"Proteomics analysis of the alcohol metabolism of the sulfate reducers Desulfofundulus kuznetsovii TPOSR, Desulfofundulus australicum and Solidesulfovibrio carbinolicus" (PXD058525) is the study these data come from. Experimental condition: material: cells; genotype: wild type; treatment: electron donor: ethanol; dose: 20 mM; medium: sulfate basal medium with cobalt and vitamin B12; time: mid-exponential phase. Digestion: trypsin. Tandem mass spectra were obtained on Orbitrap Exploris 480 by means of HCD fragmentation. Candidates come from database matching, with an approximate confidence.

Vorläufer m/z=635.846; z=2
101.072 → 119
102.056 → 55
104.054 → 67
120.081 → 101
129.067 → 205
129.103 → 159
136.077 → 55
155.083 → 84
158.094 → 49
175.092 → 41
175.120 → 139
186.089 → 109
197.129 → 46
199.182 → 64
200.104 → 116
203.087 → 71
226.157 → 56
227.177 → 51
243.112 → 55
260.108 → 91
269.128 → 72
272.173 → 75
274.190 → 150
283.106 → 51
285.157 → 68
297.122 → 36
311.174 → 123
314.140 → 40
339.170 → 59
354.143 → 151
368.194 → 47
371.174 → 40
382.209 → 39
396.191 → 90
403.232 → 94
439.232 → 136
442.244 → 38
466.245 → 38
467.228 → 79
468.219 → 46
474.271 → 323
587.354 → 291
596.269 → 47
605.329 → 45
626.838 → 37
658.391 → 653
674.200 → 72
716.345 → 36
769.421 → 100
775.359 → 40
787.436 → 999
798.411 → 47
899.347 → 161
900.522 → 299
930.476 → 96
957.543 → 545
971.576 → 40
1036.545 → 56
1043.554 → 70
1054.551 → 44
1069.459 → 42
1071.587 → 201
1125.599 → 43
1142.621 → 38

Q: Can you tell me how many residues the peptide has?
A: 13 residues.

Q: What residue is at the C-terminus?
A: Arginine [R].

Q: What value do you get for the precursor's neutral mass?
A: Take the m/z, subtract 1.00728, multiply what remains by 2, and you get 1269.677 Da.

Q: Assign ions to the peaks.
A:
- y1, 175.120
- y2, 274.190
- y3, 403.232
- y4, 474.271
- y5, 587.354
- y6, 658.391
- y7, 787.436
- y8, 900.522
- y9, 957.543
- y10, 1071.587
- y11, 1142.621
- b2, 129.067
- b3, 200.104
- b5, 371.174
- y1-NH3, 158.094
- y7-H2O, 769.421
- y10-NH3, 1054.551
- y11-NH3, 1125.599
- b4-NH3, 297.122
- b5-NH3, 354.143
- b6-H2O, 466.245
- b6-NH3, 467.228
- b7-NH3, 596.269
- a2, 101.072
- parent-H2O++, 626.838
- AN internal, 186.089
- ANG internal, 243.112
- NGL internal, 285.157
- imm. E, 102.056

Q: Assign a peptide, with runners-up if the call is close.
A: GAANGLEALAEVR - almost certain

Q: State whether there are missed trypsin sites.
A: Count: 0.

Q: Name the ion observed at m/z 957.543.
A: The peak at m/z 957.543 is assigned to y9, which represents the last 9 residues (GLEALAEVR), charge 1+.

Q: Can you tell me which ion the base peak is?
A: At m/z 787.436: y7, corresponding to the last 7 residues (EALAEVR), charge 1+.

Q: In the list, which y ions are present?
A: y1, y2, y3, y4, y5, y6, y7, y8, y9, y10 and y11.